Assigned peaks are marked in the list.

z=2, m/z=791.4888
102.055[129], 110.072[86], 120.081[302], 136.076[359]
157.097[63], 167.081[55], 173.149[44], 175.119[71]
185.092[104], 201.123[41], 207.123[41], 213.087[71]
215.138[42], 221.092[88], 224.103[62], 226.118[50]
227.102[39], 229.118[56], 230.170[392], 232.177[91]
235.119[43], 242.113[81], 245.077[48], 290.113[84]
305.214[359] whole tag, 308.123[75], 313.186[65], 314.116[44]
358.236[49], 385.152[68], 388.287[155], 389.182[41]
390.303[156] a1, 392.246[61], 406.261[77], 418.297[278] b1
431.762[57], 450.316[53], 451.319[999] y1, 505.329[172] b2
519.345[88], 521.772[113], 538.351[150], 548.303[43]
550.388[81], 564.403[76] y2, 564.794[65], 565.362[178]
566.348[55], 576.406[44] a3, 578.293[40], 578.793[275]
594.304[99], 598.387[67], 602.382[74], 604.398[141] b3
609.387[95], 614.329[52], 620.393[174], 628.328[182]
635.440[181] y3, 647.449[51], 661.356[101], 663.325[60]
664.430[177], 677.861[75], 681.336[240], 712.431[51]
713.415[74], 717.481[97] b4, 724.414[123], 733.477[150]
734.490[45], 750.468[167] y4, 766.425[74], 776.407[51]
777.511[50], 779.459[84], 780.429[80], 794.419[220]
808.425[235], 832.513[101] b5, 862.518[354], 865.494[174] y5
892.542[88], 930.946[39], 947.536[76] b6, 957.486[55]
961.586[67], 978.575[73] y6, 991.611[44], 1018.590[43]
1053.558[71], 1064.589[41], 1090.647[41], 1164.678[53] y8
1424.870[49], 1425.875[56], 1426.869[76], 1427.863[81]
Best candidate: (tmtpro)-ISVLN(deam)DALK(tmtpro) - 0.99
Mods: a TMTpro tag on the N-terminus, deamidation on N5 and a TMTpro tag on K9
Chemical formula: C59[13C]14H126N12[15N]4O21
Theoretical neutral mass: 1580.9635 Da
Bonds covered: 8 of 8
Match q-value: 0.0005
Source protein: Small ribosomal subunit protein uS8z/uS8w (RPS15AA, P42798)
Residues: 4-12
Order not fixed by the main ion series: none

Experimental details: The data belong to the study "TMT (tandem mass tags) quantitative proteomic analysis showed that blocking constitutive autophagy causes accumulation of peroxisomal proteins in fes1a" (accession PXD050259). This one is from Arabidopsis thaliana. Conditions of this sample: material: seedlings; medium: MS solid medium. The digestion used trypsin. The instrument was Q Exactive HF, and the fragmentation method was HCD.